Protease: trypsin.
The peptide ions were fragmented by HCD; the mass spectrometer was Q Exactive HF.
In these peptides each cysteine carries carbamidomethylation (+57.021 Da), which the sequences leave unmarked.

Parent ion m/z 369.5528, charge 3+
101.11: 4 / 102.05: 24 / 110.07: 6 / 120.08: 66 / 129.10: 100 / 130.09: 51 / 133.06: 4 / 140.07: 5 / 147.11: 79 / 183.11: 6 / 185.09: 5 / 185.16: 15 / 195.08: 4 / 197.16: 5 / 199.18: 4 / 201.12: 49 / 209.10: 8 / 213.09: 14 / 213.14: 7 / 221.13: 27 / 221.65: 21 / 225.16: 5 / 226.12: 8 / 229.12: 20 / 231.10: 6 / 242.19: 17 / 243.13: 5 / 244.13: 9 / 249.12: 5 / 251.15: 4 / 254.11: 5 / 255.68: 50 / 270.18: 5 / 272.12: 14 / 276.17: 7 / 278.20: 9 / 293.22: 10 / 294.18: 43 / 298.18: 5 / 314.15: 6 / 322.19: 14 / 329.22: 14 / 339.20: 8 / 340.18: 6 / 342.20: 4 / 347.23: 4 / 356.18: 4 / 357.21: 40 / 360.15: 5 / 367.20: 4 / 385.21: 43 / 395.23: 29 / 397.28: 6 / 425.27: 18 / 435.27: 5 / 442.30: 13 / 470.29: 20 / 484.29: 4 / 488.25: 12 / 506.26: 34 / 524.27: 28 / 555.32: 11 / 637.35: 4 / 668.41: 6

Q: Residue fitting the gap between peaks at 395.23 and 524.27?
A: The observed gap, 129.04, agrees with the residue mass of glutamate (E), 129.04.

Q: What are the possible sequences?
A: LKDILETFK
Est. probability: 0.99

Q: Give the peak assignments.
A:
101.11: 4 [imm K] / 102.05: 24 [imm E] / 110.07: 6 [?] / 120.08: 66 [imm F] / 129.10: 100 [y1-H2O] / 130.09: 51 [y1-NH3] / 133.06: 4 [?] / 140.07: 5 [?] / 147.11: 79 [y1] / 183.11: 6 [?] / 185.09: 5 [?] / 185.16: 15 [?] / 195.08: 4 [?] / 197.16: 5 [?] / 199.18: 4 [?] / 201.12: 49 [internal DI-CO] / 209.10: 8 [?] / 213.09: 14 [internal ET-H2O] / 213.14: 7 [?] / 221.13: 27 [internal TF-CO] / 221.65: 21 [?] / 225.16: 5 [b2-NH3] / 226.12: 8 [?] / 229.12: 20 [internal DI] / 231.10: 6 [internal ET] / 242.19: 17 [b2] / 243.13: 5 [internal LE] / 244.13: 9 [internal KD] / 249.12: 5 [internal TF] / 251.15: 4 [?] / 254.11: 5 [?] / 255.68: 50 [?] / 270.18: 5 [?] / 272.12: 14 [?] / 276.17: 7 [y2-H2O] / 278.20: 9 [?] / 293.22: 10 [?] / 294.18: 43 [y2] / 298.18: 5 [?] / 314.15: 6 [?] / 322.19: 14 [?] / 329.22: 14 [a3] / 339.20: 8 [b3-H2O] / 340.18: 6 [b3-NH3] / 342.20: 4 [internal DIL] / 347.23: 4 [?] / 356.18: 4 [?] / 357.21: 40 [b3] / 360.15: 5 [?] / 367.20: 4 [?] / 385.21: 43 [?] / 395.23: 29 [y3] / 397.28: 6 [?] / 425.27: 18 [?] / 435.27: 5 [?] / 442.30: 13 [a4] / 470.29: 20 [b4] / 484.29: 4 [?] / 488.25: 12 [?] / 506.26: 34 [y4-H2O] / 524.27: 28 [y4] / 555.32: 11 [?] / 637.35: 4 [y5] / 668.41: 6 [?]
Probably mixed in: VLDLIAHISK (3+), giving y3 347.23, y4 484.29, y5 555.32, y6 668.41